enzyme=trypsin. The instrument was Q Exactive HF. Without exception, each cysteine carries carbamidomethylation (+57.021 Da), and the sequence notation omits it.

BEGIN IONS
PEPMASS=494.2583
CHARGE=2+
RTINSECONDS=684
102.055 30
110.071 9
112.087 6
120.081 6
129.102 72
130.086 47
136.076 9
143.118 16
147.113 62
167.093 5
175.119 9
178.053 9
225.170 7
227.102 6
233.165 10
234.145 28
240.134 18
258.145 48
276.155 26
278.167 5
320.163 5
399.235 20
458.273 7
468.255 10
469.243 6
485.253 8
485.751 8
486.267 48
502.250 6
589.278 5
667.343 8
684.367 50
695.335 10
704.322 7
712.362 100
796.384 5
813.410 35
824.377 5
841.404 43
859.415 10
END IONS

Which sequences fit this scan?
RIESPEEK (98%)

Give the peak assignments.
712.362 (b6), 129.102 (y1-H2O), 147.113 (y1), 684.367 (a6), 258.145 (y2-H2O), 486.267 (b4), 130.086 (y1-NH3), 841.404 (b7), 813.410 (a7), 102.055 (Imm-E), 276.155 (y2), 399.235 (b3), 695.335 (b6-NH3), 468.255 (b4-H2O), 485.751 (precursor-H2O^2 13C), 485.253 (precursor-H2O^2), 458.273 (a4), 502.250 (y4), 227.102 (PE internal), 469.243 (b4-NH3), 112.087 (Imm-R-NH3), 589.278 (y5), 824.377 (b7-NH3)

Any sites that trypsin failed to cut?
Missed cleavage count: 1; located after R1.

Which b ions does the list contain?
b3, b4, b6 and b7.

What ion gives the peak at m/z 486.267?
The annotation at m/z 486.267 is b4, which stands for the first 4 residues (RIES), charge 1+.